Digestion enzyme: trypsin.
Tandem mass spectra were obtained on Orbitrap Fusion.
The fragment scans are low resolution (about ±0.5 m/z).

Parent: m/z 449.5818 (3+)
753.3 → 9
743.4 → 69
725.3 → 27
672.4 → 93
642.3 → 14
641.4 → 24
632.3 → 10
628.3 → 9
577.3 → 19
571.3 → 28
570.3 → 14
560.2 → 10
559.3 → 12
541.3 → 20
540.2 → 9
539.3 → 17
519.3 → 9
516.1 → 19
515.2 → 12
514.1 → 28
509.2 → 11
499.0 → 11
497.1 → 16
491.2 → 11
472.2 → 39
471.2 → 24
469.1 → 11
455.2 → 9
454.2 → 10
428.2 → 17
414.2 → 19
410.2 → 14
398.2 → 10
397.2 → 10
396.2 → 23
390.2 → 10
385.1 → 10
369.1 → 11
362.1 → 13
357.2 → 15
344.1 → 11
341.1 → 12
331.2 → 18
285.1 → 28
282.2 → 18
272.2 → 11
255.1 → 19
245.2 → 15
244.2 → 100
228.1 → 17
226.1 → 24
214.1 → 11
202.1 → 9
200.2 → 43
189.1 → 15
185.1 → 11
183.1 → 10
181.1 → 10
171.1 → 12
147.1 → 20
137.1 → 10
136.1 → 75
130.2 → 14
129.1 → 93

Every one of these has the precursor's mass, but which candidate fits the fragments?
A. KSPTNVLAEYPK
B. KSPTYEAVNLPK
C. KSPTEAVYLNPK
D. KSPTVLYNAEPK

Best fit: B

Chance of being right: 99%
Peak assignments: y1-H2O 129.1, imm. Y 136.1, y1 147.1, y2-H2O 226.1, y2 244.2, a3 285.1, y3 357.2, b4-H2O 396.2, b4 414.2, y4-NH3 454.2, y4 471.2, b5-H2O 559.3, y5 570.3, b5 577.3, y6 641.4